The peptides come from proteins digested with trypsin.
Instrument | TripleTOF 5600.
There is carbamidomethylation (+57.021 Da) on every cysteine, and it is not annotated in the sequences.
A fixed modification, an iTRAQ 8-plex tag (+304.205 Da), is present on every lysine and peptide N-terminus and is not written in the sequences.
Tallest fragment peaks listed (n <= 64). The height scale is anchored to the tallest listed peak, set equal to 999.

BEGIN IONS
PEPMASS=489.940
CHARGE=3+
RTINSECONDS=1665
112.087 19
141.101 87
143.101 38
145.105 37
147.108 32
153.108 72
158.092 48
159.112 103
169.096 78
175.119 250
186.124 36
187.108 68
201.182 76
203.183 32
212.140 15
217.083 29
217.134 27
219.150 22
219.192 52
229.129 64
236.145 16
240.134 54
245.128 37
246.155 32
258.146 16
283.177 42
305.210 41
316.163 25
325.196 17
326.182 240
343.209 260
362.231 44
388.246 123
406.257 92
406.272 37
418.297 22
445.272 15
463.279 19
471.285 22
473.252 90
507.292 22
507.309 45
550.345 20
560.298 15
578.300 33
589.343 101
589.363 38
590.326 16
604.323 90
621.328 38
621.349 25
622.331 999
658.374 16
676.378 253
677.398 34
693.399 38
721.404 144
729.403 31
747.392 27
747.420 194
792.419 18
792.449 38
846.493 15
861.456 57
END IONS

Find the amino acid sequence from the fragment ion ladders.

In neutral form, the 3+ precursor at m/z 489.940 has a mass of 1466.798 Da.

y series, read from the C-terminus, starting from water plus a proton (19.018):
y1 175.119: +156.101 = R
y2 246.155: +71.036 = A
y3 343.209: +97.054 = P
y5 589.343: +246.134 = a gap consistent with F + V
y6 676.378: +87.035 = S
y7 747.420: +71.042 = A
y8 846.493: +99.073 = V
End of the y ladder to MH+: 621.31 = a gap consistent with M + W, after taking off the terminal +304.21

We read the b series from the N-terminus, starting from a proton (1.007):
b1 406.257: +405.250 = T with the terminal +304.21
b2 507.309: +101.052 = T
b3 622.331: +115.022 = D
b4 721.404: +99.073 = V
b5 792.449: +71.045 = A

These steps get as far as TTDVAS<246.134>PAR, leaving the gaps open.

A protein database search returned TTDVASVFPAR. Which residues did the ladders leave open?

246.134 = VF (calculated 246.137)
The whole peptide comes to 1466.804 Da, against 1466.798 measured.

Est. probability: 0.99
Ion assignments:
622.33,b3
343.21,y3
676.38,y6
175.12,y1
326.18,y3-NH3
747.42,y7
721.40,b4
159.11,int. SV-CO
589.34,y5
406.26,b1
473.25,y4-NH3
604.32,b3-H2O
141.10,int. PA-CO
169.10,int. PA
187.11,int. SV
229.13,y2-NH3
861.46,b6-H2O
240.13,int. VAS-H2O
158.09,y1-NH3
507.31,b2
792.45,b5
245.13,int. FP
246.16,y2
729.40,y7-H2O
217.08,int. TD
217.13,int. FP-CO
112.09,R-NH3 immonium
325.20,y3-H2O
258.15,int. VAS
658.37,y6-H2O
846.49,y8